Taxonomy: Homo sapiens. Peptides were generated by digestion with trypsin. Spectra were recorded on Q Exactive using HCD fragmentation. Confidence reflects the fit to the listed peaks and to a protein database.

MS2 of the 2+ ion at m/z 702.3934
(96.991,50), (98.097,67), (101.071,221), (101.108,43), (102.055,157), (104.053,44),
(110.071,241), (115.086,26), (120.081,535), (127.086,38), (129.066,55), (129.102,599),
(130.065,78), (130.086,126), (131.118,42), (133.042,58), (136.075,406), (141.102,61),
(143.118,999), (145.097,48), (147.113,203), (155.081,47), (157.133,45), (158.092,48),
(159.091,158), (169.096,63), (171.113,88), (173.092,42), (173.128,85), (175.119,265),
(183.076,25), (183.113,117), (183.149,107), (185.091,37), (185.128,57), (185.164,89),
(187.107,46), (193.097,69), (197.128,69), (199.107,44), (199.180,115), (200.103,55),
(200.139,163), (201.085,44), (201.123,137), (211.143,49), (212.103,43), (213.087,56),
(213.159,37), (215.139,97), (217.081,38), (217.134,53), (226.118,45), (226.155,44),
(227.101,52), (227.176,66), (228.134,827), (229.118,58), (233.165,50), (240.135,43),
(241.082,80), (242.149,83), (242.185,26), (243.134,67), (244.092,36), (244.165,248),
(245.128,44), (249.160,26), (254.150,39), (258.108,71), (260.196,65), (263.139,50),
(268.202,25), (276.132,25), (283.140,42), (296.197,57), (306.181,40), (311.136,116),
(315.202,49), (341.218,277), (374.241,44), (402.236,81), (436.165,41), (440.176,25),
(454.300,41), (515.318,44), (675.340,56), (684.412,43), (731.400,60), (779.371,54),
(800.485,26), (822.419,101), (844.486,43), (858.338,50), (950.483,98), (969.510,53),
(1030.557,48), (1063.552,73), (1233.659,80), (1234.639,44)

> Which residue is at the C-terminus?
The residue is lysine (K).

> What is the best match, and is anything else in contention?
(cam)-IGLIQFC(cam)LSAPK
Confidence: 90%
Could also be: -

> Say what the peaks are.
101.071 immonium Q, 101.108 immonium K, 120.081 immonium F, 129.102 y1-H2O, 130.086 y1-NH3, 133.042 immonium C(cam), 143.118 a1, 147.113 y1, 171.113 b1, 200.139 a2, 226.155 y2-H2O, 228.134 b2, 244.165 y2, 315.202 y3, 341.218 b3, 402.236 y4, 436.165 internal QFC(cam), 454.300 b4, 515.318 y5, 675.340 y6, 822.419 y7, 950.483 y8, 1063.552 y9, 1233.659 y11

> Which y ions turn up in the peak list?
y1, y2, y3, y4, y5, y6, y7, y8, y9 and y11.